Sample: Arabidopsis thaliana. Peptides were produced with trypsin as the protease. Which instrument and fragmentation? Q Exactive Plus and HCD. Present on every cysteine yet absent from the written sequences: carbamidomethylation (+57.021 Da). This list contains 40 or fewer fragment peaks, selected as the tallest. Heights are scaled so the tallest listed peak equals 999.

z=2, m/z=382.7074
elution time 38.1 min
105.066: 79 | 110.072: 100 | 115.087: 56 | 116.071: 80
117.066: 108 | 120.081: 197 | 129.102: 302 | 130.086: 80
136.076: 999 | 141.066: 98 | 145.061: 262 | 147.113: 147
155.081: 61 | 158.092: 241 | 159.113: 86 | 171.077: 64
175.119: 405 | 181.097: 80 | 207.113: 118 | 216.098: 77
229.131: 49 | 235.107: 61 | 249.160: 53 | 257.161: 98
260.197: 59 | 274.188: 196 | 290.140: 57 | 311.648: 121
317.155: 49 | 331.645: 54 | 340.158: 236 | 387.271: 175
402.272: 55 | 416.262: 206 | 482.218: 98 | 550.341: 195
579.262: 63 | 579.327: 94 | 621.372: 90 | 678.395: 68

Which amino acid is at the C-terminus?
Arginine, symbol R.

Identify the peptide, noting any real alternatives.
NAYGLAR (fairly confident, 95%)

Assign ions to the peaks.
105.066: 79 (?) | 110.072: 100 (?) | 115.087: 56 (?) | 116.071: 80 (?)
117.066: 108 (?) | 120.081: 197 (?) | 129.102: 302 (?) | 130.086: 80 (?)
136.076: 999 (imm(Y)) | 141.066: 98 (?) | 145.061: 262 (?) | 147.113: 147 (?)
155.081: 61 (?) | 158.092: 241 (a_2) | 159.113: 86 (?) | 171.077: 64 (?)
175.119: 405 (y_1) | 181.097: 80 (?) | 207.113: 118 (?) | 216.098: 77 (?)
229.131: 49 (y_2-NH3) | 235.107: 61 (?) | 249.160: 53 (?) | 257.161: 98 (?)
260.197: 59 (?) | 274.188: 196 (?) | 290.140: 57 (?) | 311.648: 121 (?)
317.155: 49 (?) | 331.645: 54 (?) | 340.158: 236 (?) | 387.271: 175 (?)
402.272: 55 (?) | 416.262: 206 (y_4) | 482.218: 98 (?) | 550.341: 195 (?)
579.262: 63 (?) | 579.327: 94 (y_5) | 621.372: 90 (?) | 678.395: 68 (?)